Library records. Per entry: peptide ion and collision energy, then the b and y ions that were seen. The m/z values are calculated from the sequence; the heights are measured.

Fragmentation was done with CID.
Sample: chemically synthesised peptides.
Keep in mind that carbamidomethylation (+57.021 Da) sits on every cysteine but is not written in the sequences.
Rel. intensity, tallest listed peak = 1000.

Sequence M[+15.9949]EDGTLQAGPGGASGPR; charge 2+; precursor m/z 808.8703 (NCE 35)
```
[272.17, 17] <y2>
[277.09, 25] <b2>
[329.19, 72] <y3>
[378.19, 2] <y9^2+>
[392.11, 37] <b3>
[416.23, 117] <y4>
[449.13, 18] <b4>
[487.26, 53] <y5>
[534.28, 9] <y12^2+>
[544.28, 99] <y6>
[550.18, 43] <b5>
[584.81, 6] <y13^2+>
[601.31, 32] <y7>
[613.32, 13] <y14^2+>
[663.27, 90] <b6>
[670.83, 25] <y15^2+>
[698.36, 449] <y8>
[735.35, 15] <y16^2+>
[755.38, 1000] <y9>
[791.32, 285] <b7>
[826.42, 763] <y10>
[862.36, 214] <b8>
[919.38, 107] <b9>
[954.48, 493] <y11>
[1016.44, 7] <b10>
[1067.56, 205] <y12>
[1073.46, 30] <b11>
[1130.48, 18] <b12>
[1168.61, 38] <y13>
[1201.52, 53] <b13>
[1225.63, 94] <y14>
[1288.55, 47] <b14>
[1340.66, 52] <y15>
[1345.57, 18] <b15>
[1442.62, 5] <b16>
[1469.70, 3] <y16>
```

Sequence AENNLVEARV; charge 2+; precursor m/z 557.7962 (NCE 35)
```
[201.09, 46] <b2>
[274.19, 121] <y2>
[287.17, 3] <y5^2+>
[315.13, 22] <b3>
[345.22, 258] <y3>
[400.73, 1] <y7^2+>
[429.17, 62] <b4>
[457.76, 138] <y8^2+>
[474.27, 732] <y4>
[499.26, 605] <b9^2+>
[522.28, 15] <y9^2+>
[542.26, 344] <b5>
[573.34, 1000] <y5>
[641.33, 200] <b6>
[686.42, 181] <y6>
[770.37, 74] <b7>
[800.46, 86] <y7>
[841.41, 63] <b8>
[914.51, 186] <y8>
[997.51, 8] <b9>
```

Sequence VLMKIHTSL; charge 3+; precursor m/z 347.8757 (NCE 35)
```
[110.07, 1] <immonium H>
[132.10, 26] <y1>
[213.16, 124] <b2>
[219.13, 8] <y2>
[229.12, 1] <y4^2+>
[285.67, 1] <y5^2+>
[320.18, 14] <y3>
[361.72, 7] <b6^2+>
[412.25, 13] <b7^2+>
[415.23, 1000] <y7^2+>
[455.76, 109] <b8^2+>
[457.24, 4] <y4>
[471.78, 494] <y8^2+>
[472.30, 229] <b4>
[570.32, 8] <y5>
[585.38, 1] <b5>
[698.42, 21] <y6>
[722.44, 1] <b6>
[829.46, 1] <y7>
```

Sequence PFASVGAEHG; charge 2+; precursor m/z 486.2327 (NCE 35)
```
[213.10, 57] <y2>
[245.13, 350] <b2>
[285.14, 1] <y6^2+>
[316.17, 249] <b3>
[342.14, 28] <y3>
[364.17, 1] <y8^2+>
[403.20, 94] <b4>
[413.18, 181] <y4>
[437.71, 12] <y9^2+>
[448.72, 247] <b9^2+>
[470.20, 445] <y5>
[502.27, 65] <b5>
[559.29, 10] <b6>
[569.27, 159] <y6>
[630.32, 8] <b7>
[656.30, 389] <y7>
[727.34, 1000] <y8>
[759.37, 41] <b8>
[874.41, 182] <y9>
```

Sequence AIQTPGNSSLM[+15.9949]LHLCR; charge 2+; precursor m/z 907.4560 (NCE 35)
```
[313.19, 69] <b3>
[335.15, 91] <y2>
[414.23, 118] <b4>
[448.23, 156] <y3>
[523.27, 13] <y8^2+>
[566.78, 20] <y9^2+>
[568.31, 18] <b6>
[585.29, 338] <y4>
[623.81, 37] <y10^2+>
[652.32, 7] <y11^2+>
[682.35, 22] <b7>
[698.38, 158] <y5>
[700.84, 896] <y12^2+>
[740.38, 19] <b14^2+>
[751.37, 577] <y13^2+>
[769.38, 44] <b8>
[815.40, 182] <y14^2+>
[820.40, 31] <b15^2+>
[845.41, 179] <y6>
[856.42, 18] <b9>
[958.50, 64] <y7>
[969.50, 57] <b10>
[1045.53, 145] <y8>
[1116.54, 37] <b11>
[1132.56, 163] <y9>
[1229.62, 83] <b12>
[1246.60, 62] <y10>
[1303.62, 102] <y11>
[1366.68, 163] <b13>
[1400.68, 1000] <y12>
[1479.76, 103] <b14>
[1501.72, 140] <y13>
[1629.78, 10] <y14>
[1639.79, 77] <b15>
```

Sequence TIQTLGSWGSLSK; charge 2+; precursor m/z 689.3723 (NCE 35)
```
[215.14, 30] <b2>
[234.14, 41] <y2>
[339.18, 8] <y6^2+>
[343.20, 213] <b3>
[347.23, 26] <y3>
[411.21, 59] <y8^2+>
[434.26, 82] <y4>
[444.25, 79] <b4>
[491.28, 195] <y5>
[518.28, 16] <y10^2+>
[557.33, 196] <b5>
[582.31, 642] <y11^2+>
[614.35, 100] <b6>
[677.36, 203] <y6>
[701.38, 38] <b7>
[764.39, 212] <y7>
[821.42, 1000] <y8>
[887.46, 72] <b8>
[934.50, 127] <y9>
[944.48, 31] <b9>
[1031.52, 23] <b10>
[1035.55, 268] <y10>
[1144.60, 53] <b11>
[1163.61, 172] <y11>
[1231.63, 58] <b12>
[1276.69, 1] <y12>
```